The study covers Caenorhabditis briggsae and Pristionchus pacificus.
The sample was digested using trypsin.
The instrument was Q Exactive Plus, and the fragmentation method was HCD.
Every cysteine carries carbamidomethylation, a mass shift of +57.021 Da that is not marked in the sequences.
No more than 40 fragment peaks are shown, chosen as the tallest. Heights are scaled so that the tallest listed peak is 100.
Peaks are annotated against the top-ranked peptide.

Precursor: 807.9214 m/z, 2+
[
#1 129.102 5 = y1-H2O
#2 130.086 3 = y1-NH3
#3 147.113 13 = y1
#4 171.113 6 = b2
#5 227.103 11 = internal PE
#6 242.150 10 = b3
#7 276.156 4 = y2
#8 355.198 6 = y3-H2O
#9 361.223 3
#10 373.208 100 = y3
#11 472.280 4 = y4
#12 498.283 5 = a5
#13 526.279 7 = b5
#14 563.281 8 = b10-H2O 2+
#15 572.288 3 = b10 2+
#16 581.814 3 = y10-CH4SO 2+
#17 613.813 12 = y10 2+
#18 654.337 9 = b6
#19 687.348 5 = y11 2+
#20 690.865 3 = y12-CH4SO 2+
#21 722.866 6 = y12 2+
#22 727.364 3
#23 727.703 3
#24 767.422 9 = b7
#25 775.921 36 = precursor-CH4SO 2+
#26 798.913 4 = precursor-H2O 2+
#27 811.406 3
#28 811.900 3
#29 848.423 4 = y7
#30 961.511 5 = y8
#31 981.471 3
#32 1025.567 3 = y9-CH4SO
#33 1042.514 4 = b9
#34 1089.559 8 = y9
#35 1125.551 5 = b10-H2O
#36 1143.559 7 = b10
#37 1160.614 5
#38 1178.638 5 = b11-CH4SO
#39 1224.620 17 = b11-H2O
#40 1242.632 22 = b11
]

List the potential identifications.
VAAFHQIM[+15.9949]QTVPEK, probability 0.99

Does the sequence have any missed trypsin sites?
No missed sites.

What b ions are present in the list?
b2, b3, b5, b6, b7, b9, b10 and b11.

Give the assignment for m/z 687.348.
m/z 687.348, ion y11 2+, the last 11 residues (FHQIMQTVPEK), charge 2+.